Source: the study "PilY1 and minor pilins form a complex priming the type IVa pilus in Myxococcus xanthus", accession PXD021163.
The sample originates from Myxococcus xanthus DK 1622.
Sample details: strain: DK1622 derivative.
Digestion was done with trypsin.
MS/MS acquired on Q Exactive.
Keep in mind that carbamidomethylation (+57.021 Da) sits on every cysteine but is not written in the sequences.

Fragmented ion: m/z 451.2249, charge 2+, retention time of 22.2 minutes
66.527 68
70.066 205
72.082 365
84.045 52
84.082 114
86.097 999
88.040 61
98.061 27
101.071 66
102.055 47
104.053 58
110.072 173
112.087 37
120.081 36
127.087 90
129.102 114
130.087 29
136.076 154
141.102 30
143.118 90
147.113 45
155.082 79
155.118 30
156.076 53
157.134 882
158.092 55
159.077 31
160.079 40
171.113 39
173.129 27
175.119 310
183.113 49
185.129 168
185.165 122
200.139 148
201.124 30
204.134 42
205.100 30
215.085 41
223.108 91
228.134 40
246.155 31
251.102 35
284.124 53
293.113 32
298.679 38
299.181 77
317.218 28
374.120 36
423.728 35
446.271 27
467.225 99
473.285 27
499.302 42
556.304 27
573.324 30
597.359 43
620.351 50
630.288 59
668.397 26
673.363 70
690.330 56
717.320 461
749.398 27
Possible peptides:
- AISYYER | 95%
Modifications: none
Calculated monoisotopic mass: 900.4341 Da
Error: +1.2 ppm
Cleavages seen: 4 of 6
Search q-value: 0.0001
Matched peaks: 84.05: imm(E-H2O), 86.10: imm(L/I), 102.06: imm(E), 112.09: imm(R-NH3), 136.08: imm(Y), 157.13: a2, 158.09: y1-NH3, 173.13: int IS-CO, 175.12: y1, 183.11: int IS-H2O, 185.13: b2, 201.12: int IS, 223.11: int SY-CO, 251.10: int SY, 293.11: int YE, 467.23: y3, 630.29: y4, 717.32: y5